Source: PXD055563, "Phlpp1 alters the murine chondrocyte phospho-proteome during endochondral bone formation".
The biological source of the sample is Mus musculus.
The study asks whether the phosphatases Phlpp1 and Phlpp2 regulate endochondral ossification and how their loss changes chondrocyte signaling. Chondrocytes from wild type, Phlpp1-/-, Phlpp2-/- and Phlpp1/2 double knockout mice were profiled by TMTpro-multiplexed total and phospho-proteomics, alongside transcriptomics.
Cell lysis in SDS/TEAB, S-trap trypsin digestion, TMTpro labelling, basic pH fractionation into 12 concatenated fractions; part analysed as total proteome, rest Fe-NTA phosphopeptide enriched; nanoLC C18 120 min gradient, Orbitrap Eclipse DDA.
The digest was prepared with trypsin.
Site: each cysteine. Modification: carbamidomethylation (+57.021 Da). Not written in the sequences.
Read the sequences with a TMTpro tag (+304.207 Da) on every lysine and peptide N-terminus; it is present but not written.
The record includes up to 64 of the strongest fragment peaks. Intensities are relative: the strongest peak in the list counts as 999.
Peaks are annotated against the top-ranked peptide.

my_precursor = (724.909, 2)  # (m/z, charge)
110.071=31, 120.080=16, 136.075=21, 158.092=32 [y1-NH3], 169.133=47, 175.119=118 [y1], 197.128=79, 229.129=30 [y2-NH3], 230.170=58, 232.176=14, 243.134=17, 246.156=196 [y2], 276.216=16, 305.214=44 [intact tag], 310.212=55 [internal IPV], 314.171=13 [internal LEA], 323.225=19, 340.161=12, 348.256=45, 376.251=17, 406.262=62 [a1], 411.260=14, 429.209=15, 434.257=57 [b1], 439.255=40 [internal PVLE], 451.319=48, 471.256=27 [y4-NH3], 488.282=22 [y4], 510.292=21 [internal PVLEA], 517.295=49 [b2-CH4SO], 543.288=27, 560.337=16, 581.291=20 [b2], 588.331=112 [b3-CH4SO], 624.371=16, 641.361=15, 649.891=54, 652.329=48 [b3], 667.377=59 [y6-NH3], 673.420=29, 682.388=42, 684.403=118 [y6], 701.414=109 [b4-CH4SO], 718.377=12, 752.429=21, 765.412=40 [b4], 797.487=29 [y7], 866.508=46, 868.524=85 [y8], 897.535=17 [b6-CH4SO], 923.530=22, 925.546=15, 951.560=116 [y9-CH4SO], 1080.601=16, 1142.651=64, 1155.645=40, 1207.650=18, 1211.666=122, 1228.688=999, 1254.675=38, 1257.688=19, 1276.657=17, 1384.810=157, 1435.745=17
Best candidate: EM(ox)AIPVLEAR
Probability: 0.99
Lower-ranked matches: none
Chemical formula: C57[13C]7H110N14[15N]2O19S | Explained intensity: 40% | Bonds covered: 7 of 9 | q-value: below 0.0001 | Organism: Mus musculus | Measured neutral mass: 1447.803 Da | Residues whose order the peaks leave open: P5-V6, L7-E8